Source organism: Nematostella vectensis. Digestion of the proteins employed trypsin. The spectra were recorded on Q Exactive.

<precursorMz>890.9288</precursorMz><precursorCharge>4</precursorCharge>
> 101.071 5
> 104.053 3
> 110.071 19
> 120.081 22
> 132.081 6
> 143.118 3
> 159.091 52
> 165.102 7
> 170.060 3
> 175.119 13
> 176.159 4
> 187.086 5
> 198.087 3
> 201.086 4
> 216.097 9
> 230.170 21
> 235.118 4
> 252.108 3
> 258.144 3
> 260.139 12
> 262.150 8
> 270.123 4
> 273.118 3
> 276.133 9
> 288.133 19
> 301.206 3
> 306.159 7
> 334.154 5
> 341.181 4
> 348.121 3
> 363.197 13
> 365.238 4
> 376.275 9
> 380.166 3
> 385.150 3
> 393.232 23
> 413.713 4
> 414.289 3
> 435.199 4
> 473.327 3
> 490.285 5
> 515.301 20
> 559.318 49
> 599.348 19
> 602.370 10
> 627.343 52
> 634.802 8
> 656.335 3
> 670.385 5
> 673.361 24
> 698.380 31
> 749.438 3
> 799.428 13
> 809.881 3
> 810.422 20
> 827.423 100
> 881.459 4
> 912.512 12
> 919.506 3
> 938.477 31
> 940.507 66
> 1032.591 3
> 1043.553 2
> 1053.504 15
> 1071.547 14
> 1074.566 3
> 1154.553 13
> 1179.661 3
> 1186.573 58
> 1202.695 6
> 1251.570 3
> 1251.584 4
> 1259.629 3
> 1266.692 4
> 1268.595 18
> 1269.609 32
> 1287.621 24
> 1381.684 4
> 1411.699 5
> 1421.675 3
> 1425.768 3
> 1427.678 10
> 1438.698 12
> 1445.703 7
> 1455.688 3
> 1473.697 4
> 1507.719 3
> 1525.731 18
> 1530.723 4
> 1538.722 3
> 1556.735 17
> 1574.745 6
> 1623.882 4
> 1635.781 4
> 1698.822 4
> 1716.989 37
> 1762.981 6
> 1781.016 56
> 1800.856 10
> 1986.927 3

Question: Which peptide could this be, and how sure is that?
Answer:
- (tmt)-YPHAELMDTWTWFQSGINTDGAHNPVTSR: 99%

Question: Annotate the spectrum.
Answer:
y1	175.12
y2	262.15
y3	363.20
y5	559.32
y6	673.36
y7	810.42
y8	881.46
y9	938.48
y10	1053.50
y11	1154.55
y12	1268.60
y12^2+	634.80
y13	1381.68
y14	1438.70
y15	1525.73
y17	1800.86
y18	1986.93
b1	393.23
b2	490.29
b3	627.34
b4	698.38
b5	827.42
b6	940.51
b7	1071.55
b8	1186.57
b9	1287.62
b10	1473.70
b11	1574.75
y6-NH3	656.34
y12-NH3	1251.57
y14-NH3	1421.68
y15-H2O	1507.72
y16-H2O	1635.78
b9-H2O	1269.61
b10-H2O	1455.69
b11-H2O	1556.74
a1	365.24
a3	599.35
a4	670.39
a5	799.43
a6	912.51
a7	1043.55
a9	1259.63
a10	1445.70
internal QS-H2O	198.09
internal AE	201.09
internal QS	216.10
internal PH	235.12
internal HN	252.11
internal SGI	258.14
internal TW-CO	260.14
internal TW-H2O	270.12
internal QSG	273.12
internal FQ	276.13
internal TW	288.13
internal WF-CO	306.16
internal WF	334.15
internal MDT	348.12
internal GAHN	380.17
internal TWF	435.20
immonium Q	101.07
immonium M	104.05
immonium H	110.07
immonium F	120.08
immonium W	159.09
tag ion	230.17